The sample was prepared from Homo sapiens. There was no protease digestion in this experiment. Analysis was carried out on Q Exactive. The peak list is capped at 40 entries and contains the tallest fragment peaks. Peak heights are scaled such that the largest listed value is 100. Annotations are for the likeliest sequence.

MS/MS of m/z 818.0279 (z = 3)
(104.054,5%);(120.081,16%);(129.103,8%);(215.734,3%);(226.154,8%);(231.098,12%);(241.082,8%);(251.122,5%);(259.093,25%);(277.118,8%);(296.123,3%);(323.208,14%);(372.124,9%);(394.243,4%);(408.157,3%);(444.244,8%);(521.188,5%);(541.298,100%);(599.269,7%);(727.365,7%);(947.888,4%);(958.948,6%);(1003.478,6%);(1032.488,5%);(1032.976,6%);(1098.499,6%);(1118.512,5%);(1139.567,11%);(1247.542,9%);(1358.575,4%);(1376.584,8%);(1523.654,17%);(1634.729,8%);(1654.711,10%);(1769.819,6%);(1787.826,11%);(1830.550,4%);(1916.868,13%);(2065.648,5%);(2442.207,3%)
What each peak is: 444.244 = y4; 541.298 = y5 +P; 1139.567 = y10; 259.093 = b2 +EE; 1769.819 = y15-17; 241.082 = b2-18; 372.124 = b3-18; 947.888 = b15-17(2+); 231.098 = a2; 226.154 = internal KP; 277.118 = internal FE; 323.208 = internal PPK; 394.243 = internal PPKA; 408.157 = internal EMF; 599.269 = internal PKEED; 104.054 = imm(M); 120.081 = imm(F)
Sequence: EEMFEQDFEKPKEEDPPKAE (60%)
Observed mass: 2451.062 Da